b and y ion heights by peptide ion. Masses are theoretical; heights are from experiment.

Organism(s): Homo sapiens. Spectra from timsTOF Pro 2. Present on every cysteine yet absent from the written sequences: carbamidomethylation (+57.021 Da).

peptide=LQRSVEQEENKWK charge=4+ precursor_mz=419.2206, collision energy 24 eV
{333.192, 74} (y2)
{398.251, 45} (b3)
{417.211, 87} (y6(2+))
{461.287, 78} (y3)
{481.241, 66} (y7(2+))
{485.283, 100} (b4)
{575.330, 45} (y4)
{704.373, 42} (y5)
{713.394, 41} (b6)
{833.415, 59} (y6)
{841.453, 20} (b7)
{961.474, 60} (y7)
{970.495, 58} (b8)

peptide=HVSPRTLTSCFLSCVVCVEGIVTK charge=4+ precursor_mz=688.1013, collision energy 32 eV
{237.135, 13} (b2)
{248.160, 15} (y2)
{324.167, 11} (b3)
{347.229, 14} (y3)
{421.219, 14} (b4)
{446.754, 8} (b8(2+))
{453.242, 28} (y8(2+))
{460.313, 6} (y4)
{490.270, 32} (b9(2+))
{502.776, 14} (y9(2+))
{517.334, 24} (y5)
{552.310, 30} (y10(2+))
{570.285, 40} (b10(2+))
{632.325, 12} (y11(2+))
{643.819, 91} (b11(2+))
{646.377, 44} (y6)
{678.368, 11} (b6)
{700.361, 48} (b12(2+))
{732.383, 12} (y13(2+))
{743.877, 22} (b13(2+))
{745.445, 51} (y7)
{823.893, 51} (b14(2+))
{873.427, 24} (b15(2+))
{892.500, 3} (b8)
{905.476, 100} (y8)
{922.961, 29} (b16(2+))
{979.532, 10} (b9)
{1002.976, 17} (b17(2+))
{1004.544, 25} (y9)
{1052.510, 10} (b18(2+))
{1103.613, 8} (y10)
{1139.563, 3} (b10)
{1145.542, 14} (b20(2+))
{1251.619, 6} (b22(2+))
{1286.631, 7} (b11)
{1350.676, 6} (y12)
{1399.715, 10} (b12)
{1486.747, 9} (b13)

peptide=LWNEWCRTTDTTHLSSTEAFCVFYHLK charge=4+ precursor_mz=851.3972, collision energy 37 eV
{260.197, 44} (y2)
{300.171, 28} (b2)
{354.197, 53} (y5(2+))
{397.256, 44} (y3)
{483.747, 51} (y7(2+))
{543.256, 38} (b4)
{557.281, 98} (y8(2+))
{560.319, 26} (y4)
{707.388, 100} (y5)
{732.322, 40} (b11(2+))
{782.846, 49} (b12(2+))
{794.877, 35} (y13(2+))
{806.456, 81} (y6)
{851.376, 55} (b13(2+))
{851.419, 23} (y14(2+))
{907.918, 33} (b14(2+))
{951.434, 54} (b15(2+))
{966.487, 60} (y7)
{970.472, 40} (y16(2+))
{994.950, 32} (b16(2+))
{1020.996, 48} (y17(2+))
{1109.995, 45} (b18(2+))
{1113.555, 13} (y8)
{1145.513, 40} (b19(2+))
{1146.515, 44} (b8)
{1184.592, 17} (y9)
{1219.047, 30} (b20(2+))
{1257.608, 8} (y21(2+))
{1299.063, 44} (b21(2+))
{1348.597, 29} (b22(2+))

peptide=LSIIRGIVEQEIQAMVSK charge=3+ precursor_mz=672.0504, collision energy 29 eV
{234.145, 65} (y2)
{314.207, 43} (b3)
{332.178, 45} (y6(2+))
{333.213, 43} (y3)
{377.253, 81} (b7(2+))
{426.787, 26} (b8(2+))
{453.242, 67} (y8(2+))
{464.254, 63} (y4)
{517.271, 44} (y9(2+))
{535.291, 62} (y5)
{555.338, 71} (b10(2+))
{583.393, 52} (b5)
{619.859, 73} (b11(2+))
{631.326, 23} (y11(2+))
{640.414, 16} (b6)
{663.349, 73} (y6)
{676.401, 52} (b12(2+))
{753.498, 57} (b7)
{776.433, 100} (y7)
{794.430, 93} (y14(2+))
{841.469, 38} (b15(2+))
{850.972, 70} (y15(2+))
{852.567, 36} (b8)
{891.003, 67} (b16(2+))
{905.476, 44} (y8)
{907.514, 19} (y16(2+))
{951.030, 47} (y17(2+))
{981.609, 82} (b9)
{1033.535, 22} (y9)
{1162.577, 49} (y10)
{1238.710, 42} (b11)
{1261.646, 53} (y11)